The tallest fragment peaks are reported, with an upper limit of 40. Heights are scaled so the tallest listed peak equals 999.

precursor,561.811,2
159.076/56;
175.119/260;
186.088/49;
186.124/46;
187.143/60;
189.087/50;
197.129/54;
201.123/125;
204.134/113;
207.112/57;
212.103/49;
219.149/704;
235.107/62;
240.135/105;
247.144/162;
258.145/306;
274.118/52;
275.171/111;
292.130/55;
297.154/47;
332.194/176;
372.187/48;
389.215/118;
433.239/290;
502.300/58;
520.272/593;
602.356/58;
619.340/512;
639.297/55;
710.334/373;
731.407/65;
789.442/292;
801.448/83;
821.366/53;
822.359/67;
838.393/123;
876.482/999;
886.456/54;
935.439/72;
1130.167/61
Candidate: VFSGIVSTGQK (confidence 99%)
Formula: C50H83N13O16
Monoisotopic mass: 1121.6081 Da
Precursor neutral mass: 1121.607 Da
Matched peaks: y9 = 876.482, a2 = 219.149, y5 = 520.272, y6 = 619.340, y2-17 = 258.145, y8 = 789.442, y4 = 433.239, y3 = 332.194, b2 = 247.144, y2 = 275.171, int. FS = 235.107, int. FS-28 = 207.112, int. TG = 159.076, int. FSG = 292.130, int. FSG-18 = 274.118, int. ST = 189.087, int. GQ = 186.088

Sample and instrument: The sample: organism: Carassius carassius. The protein sample was treated with trypsin for digestion. Instrument | Q Exactive.